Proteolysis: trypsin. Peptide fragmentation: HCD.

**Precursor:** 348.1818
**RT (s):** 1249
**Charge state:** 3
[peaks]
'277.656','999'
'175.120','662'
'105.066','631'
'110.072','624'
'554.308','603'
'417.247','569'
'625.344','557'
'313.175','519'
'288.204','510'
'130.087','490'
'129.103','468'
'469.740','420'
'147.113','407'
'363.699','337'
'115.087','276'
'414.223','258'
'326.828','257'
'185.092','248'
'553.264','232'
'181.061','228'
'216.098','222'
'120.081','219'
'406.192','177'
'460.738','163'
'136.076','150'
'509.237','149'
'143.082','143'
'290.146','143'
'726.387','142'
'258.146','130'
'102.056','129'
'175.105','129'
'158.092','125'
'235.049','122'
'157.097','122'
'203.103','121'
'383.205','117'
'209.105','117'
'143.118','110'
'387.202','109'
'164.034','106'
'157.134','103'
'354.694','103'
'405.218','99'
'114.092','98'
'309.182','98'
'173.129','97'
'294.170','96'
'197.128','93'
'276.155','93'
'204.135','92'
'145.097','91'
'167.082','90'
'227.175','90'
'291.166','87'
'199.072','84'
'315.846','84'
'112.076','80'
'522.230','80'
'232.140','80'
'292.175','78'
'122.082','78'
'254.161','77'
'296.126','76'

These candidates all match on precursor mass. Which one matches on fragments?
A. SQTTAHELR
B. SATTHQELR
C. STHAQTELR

Option A. Matched b and y ions by option: 11 for A, 3 for B and 3 for C.

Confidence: firm
Peak labels: 175.120 -> y_1 +R, 288.204 -> y_2 +L, 417.247 -> y_3 +E, 554.308 -> y_4 +H, 277.656 -> y_4 2+, 625.344 -> y_5 +A, 313.175 -> y_5 2+, 726.387 -> y_6 +T, 363.699 -> y_6 2+, 414.223 -> y_7 2+ +T, 216.098 -> b_2 +SQ, 158.092 -> y_1-NH3, 354.694 -> y_6-H2O 2+, 405.218 -> y_7-H2O 2+, 469.740 -> y_8-NH3 2+, 199.072 -> b_2-NH3, 185.092 -> internal-TT-H2O, 203.103 -> internal-TT, 209.105 -> internal-AH, 102.056 -> immonium E, 110.072 -> immonium H